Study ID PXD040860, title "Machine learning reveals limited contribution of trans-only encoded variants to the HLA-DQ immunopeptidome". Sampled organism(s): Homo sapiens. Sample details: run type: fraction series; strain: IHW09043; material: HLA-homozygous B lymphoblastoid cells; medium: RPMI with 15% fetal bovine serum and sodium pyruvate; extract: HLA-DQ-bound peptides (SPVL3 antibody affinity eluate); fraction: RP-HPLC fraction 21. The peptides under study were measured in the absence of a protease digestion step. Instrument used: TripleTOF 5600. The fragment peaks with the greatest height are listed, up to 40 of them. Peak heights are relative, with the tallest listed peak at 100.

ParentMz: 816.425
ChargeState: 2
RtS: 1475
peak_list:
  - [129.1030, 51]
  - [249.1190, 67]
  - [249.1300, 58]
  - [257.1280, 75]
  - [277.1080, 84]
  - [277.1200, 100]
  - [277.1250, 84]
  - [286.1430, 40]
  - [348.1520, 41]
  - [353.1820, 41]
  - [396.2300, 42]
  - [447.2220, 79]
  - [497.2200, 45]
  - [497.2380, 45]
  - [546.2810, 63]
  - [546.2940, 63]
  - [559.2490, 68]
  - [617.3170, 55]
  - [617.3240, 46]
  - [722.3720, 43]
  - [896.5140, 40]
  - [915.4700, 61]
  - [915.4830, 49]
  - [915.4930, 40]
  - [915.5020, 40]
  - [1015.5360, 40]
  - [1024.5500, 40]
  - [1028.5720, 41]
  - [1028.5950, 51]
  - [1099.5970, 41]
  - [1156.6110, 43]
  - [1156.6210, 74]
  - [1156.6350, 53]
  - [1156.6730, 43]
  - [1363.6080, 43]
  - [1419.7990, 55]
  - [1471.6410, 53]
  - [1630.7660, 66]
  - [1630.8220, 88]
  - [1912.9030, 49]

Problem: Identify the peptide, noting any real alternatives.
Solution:
* FEAQGALANIAVDKAN: confident

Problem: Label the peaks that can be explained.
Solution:
249.1190  a2
277.1200  b2
286.1430  int(AVD)
348.1520  b3
447.2220  y4
546.2940  y5
617.3240  y6
915.4930  y9
1015.5360  b10
1028.5720  y10
1099.5970  y11
1156.6350  y12

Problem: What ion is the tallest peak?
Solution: Assignment for m/z 277.1200: b2, i.e. the first 2 residues (FE), charge 1+.

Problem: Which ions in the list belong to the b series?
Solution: b2, b3 and b10.

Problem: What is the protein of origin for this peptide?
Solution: HLA class II histocompatibility antigen, DR alpha chain (HLA-DRA, P01903), residues 79 to 94.

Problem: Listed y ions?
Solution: y4, y5, y6, y9, y10, y11 and y12.